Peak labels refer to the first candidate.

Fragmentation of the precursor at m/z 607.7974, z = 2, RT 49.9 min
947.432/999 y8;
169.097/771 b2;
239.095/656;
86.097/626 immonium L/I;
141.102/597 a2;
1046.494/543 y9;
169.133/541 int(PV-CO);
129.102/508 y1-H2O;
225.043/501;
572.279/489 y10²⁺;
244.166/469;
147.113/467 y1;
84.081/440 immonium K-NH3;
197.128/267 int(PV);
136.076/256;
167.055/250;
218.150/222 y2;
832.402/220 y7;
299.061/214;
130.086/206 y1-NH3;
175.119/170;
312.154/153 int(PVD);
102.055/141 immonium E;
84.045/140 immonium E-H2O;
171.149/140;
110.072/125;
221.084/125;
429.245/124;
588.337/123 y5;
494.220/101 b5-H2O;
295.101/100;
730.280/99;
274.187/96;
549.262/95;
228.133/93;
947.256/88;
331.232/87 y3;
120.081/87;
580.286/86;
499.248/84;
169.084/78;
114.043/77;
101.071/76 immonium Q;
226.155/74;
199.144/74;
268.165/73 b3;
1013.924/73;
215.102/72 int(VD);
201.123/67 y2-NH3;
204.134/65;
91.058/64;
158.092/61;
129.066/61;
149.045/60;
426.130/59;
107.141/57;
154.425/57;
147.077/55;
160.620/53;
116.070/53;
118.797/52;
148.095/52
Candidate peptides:
1. APVDEDEQLAK | 99%
Molecular formula: C51H83N13O21; Intensity explained: 61%; Cleavages seen: 8 of 10; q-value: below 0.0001

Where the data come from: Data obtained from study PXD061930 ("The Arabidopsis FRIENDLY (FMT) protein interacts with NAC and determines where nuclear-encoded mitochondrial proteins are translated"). Sample: Arabidopsis thaliana. Experimental condition: material: seedlings; time: 8 days growth, 6 h biotin labelling; medium: liquid medium; extract: streptavidin-purified biotinylated proteins, on-bead trypsin digest. The protein sample was treated with trypsin for digestion. Spectrometer: Q Exactive Plus.